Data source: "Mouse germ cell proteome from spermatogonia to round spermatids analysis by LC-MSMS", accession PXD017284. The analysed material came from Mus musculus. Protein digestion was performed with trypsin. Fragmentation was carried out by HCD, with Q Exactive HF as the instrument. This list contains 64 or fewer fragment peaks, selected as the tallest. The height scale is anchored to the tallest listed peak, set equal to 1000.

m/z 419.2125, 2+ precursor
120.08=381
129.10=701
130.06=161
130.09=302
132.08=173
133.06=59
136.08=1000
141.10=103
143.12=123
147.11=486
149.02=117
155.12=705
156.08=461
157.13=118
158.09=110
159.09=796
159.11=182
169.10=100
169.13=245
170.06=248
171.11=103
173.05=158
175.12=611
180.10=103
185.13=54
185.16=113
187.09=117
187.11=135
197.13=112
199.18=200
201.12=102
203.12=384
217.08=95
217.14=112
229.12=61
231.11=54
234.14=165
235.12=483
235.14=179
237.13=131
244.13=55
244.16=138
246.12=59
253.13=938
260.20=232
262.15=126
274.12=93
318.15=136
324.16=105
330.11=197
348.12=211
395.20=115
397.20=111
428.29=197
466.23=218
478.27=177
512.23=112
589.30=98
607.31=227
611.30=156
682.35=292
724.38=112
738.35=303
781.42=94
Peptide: VMESMLK (0.99)
Chemical formula: C35H64N8O11S2
Error: -3.8 ppm
Intensity explained: 20%
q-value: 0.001
From protein: Retinoblastoma-associated protein (Rb1, P13405)
Organism: Mus musculus
Order taken from the database: S4-M5
Fragment annotation: y1 147.11, y2 260.20, y4 478.27, y5 607.31, y6 738.35, b2 231.11, y1-H2O 129.10, y1-NH3 130.09, y5-H2O 589.30, a2 203.12